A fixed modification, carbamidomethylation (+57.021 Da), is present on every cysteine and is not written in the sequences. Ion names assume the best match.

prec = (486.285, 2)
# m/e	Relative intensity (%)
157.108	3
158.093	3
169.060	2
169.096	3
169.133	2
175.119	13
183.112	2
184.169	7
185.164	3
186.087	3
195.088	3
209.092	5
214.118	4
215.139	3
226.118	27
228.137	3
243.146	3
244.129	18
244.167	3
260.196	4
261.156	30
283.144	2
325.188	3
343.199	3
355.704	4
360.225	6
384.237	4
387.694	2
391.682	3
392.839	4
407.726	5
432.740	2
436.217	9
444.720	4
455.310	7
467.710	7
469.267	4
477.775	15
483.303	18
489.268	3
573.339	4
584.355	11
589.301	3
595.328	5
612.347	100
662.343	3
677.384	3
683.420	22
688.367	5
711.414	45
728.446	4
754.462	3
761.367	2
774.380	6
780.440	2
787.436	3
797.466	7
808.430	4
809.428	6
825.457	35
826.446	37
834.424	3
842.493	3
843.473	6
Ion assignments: 261.16 (y2+); 360.23 (y3+); 489.27 (y4+); 384.24 (b4+); 483.30 (b5+); 612.35 (b6+); 711.41 (b7+); 825.46 (b8+); 243.15 (y2-H2O+); 244.13 (y2-NH3+); 343.20 (y3-NH3+); 808.43 (b8-NH3+); 455.31 (a5+); 584.36 (a6+); 683.42 (a7+); 797.47 (a8+); 477.78 (prec-NH3++); 214.12 (internal VN); 228.14 (internal AVG)
Sequences that fit:
#1 RAVGVEVNK, 99%
Mods: none | Formula: C41H74N14O13 | Calculated mass: 970.5560 Da | Explained intensity: 59% | Cleavages seen: 5 of 8 | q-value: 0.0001 | Observed mass: 970.555 Da

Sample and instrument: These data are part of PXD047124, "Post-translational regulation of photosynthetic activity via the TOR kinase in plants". The sample was prepared from Nicotiana benthamiana. Conditions of this sample: material: leaf; treatment: biotin labelling; time: 2 h; extract: streptavidin enrichment of biotinylated proteins. The digest was prepared with trypsin. Fragment spectra were generated by HCD and measured on Q Exactive.